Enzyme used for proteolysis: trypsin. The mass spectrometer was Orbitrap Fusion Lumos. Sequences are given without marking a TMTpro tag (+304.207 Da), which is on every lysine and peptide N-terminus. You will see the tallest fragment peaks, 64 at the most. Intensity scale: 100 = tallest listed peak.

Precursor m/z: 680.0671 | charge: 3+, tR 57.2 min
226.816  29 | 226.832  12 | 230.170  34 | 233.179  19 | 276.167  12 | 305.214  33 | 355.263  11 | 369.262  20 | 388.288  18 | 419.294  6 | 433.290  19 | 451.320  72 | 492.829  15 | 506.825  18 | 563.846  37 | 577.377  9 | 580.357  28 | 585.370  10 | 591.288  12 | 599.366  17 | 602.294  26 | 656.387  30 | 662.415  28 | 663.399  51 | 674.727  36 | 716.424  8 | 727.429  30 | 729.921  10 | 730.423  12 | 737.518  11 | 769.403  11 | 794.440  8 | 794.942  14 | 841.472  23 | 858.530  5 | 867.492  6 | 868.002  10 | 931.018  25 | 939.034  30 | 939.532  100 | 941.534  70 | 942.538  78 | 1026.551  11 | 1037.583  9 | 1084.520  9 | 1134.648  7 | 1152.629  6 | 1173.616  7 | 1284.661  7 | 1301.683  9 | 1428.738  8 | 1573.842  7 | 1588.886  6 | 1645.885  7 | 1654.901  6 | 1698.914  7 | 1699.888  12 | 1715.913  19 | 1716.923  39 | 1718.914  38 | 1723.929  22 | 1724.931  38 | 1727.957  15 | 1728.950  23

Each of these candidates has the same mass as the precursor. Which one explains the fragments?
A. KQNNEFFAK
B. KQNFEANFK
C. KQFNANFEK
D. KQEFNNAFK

C: KQFNANFEK. The matched b and y ions number 7 for A, 8 for B, 16 for C and 7 for D.

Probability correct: 99%
Interpreted peaks: 305.214: whole tag, 369.262: b1^2+, 433.290: b2^2+, 451.320: y1, 506.825: b3^2+, 563.846: b4^2+, 580.357: y2, 599.366: b5^2+, 656.387: b6^2+, 727.429: y3, 729.921: b7^2+, 730.423: b7^2+ iso1, 737.518: b1, 794.440: b8^2+, 794.942: b8^2+ iso1, 841.472: y4, 1026.551: y6, 1173.616: y7, 1284.661: y8-NH3, 1301.683: y8